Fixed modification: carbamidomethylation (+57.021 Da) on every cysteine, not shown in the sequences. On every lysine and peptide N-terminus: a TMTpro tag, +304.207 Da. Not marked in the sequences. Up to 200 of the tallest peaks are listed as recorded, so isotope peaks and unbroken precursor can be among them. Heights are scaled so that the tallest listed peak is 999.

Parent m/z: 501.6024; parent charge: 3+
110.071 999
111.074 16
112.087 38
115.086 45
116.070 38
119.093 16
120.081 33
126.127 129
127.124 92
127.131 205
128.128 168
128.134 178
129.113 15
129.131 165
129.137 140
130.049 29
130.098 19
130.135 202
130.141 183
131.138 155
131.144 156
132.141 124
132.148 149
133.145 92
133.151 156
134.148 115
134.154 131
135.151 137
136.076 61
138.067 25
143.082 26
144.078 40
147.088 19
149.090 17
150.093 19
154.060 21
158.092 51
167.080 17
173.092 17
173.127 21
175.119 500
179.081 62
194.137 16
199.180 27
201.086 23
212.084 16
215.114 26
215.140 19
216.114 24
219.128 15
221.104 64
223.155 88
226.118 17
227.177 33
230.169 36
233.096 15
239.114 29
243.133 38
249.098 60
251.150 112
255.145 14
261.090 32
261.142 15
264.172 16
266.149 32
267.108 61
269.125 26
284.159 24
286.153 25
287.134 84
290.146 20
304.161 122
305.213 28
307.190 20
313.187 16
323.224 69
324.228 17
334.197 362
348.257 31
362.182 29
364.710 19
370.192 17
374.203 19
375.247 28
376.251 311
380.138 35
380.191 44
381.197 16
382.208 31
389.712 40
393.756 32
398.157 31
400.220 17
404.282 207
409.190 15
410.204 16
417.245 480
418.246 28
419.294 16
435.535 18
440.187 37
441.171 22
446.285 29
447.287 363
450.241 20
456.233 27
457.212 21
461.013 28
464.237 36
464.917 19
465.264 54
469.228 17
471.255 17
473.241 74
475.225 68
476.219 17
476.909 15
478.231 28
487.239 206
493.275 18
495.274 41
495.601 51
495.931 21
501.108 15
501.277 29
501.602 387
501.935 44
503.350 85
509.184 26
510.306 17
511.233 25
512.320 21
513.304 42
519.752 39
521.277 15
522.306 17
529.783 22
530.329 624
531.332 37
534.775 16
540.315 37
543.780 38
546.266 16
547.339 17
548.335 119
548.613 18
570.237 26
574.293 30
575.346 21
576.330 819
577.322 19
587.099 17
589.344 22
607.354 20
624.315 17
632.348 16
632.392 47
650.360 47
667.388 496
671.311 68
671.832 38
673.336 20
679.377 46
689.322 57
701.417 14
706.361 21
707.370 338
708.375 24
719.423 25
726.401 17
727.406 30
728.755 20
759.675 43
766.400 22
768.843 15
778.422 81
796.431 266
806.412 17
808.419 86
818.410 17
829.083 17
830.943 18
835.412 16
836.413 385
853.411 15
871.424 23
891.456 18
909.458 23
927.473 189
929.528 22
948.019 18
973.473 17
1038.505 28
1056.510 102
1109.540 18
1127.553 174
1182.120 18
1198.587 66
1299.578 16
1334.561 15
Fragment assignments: 175.119 [y1], 304.161 [y2], 417.245 [y3], 530.329 [y4], 667.388 [y5], 334.197 [y5++], 796.431 [y6], 927.473 [y7], 464.237 [y7++], 1056.510 [y8], 1127.553 [y9], 376.251 [b1], 447.287 [b2], 576.330 [b3], 707.370 [b4], 836.413 [b5], 973.473 [b6], 487.239 [b6++], 543.780 [b7++], 158.092 [y1-NH3], 286.153 [y2-H2O], 287.134 [y2-NH3], 400.220 [y3-NH3], 512.320 [y4-H2O], 513.304 [y4-NH3], 650.360 [y5-NH3], 778.422 [y6-H2O], 389.712 [y6-H2O++], 909.458 [y7-H2O], 1038.505 [y8-H2O], 519.752 [y8-H2O++], 1109.540 [y9-H2O], 818.410 [b5-H2O], 478.231 [b6-H2O++], 534.775 [b7-H2O++], 348.257 [a1], 419.294 [a2], 548.335 [a3], 679.377 [a4], 808.419 [a5], 495.601 [precursor-H2O+++], 501.602 [precursor+++], 173.092 [int. AE-CO], 201.086 [int. AE], 215.140 [int. LE-CO], 223.155 [int. HL-CO], 233.096 [int. EM-CO], 239.114 [int. EH-CO], 243.133 [int. LE], 249.098 [int. EH-H2O], 251.150 [int. HL], 261.090 [int. EM], 267.108 [int. EH], 362.182 [int. EHL-H2O], 380.191 [int. EHL], 493.275 [int. EHLL], 511.233 [int. MEHL], 110.071 [Imm-H], 112.087 [Imm-R-NH3], 129.113 [Imm-R], 305.213 [intact tag], 126.127 [reporter ion], 127.124 [reporter ion], 127.131 [reporter ion], 128.128 [reporter ion], 128.134 [reporter ion], 129.131 [reporter ion], 129.137 [reporter ion], 130.135 [reporter ion], 130.141 [reporter ion], 131.138 [reporter ion], 131.144 [reporter ion], 132.141 [reporter ion], 132.148 [reporter ion], 133.145 [reporter ion], 133.151 [reporter ion], 134.148 [reporter ion], 134.154 [reporter ion], 135.151 [reporter ion], 111.074 [Imm-H isotope], 381.197 [int. EHL isotope], 418.246 [y3 isotope], 495.931 [precursor-H2O+++ isotope], 501.935 [precursor+++ isotope], 531.332 [y4 isotope], 708.375 [b4 isotope]
Proposed peptides:
1. AAEMEHLLER	99%
Monoisotopic mass: 1501.7884 Da; Explained intensity: 78%; Protein's organism: Homo sapiens; Neutral mass: 1501.785 Da

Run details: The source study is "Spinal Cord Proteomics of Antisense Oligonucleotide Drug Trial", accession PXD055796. The sample was taken from Homo sapiens. Sample details: run type: fraction series; material: spinal cord tissue; extract: high-pH reversed-phase peptide fraction; fraction: 54. Enzymatic digestion was performed using trypsin. The fragmentation method was HCD, and the measurements were made on Orbitrap Astral.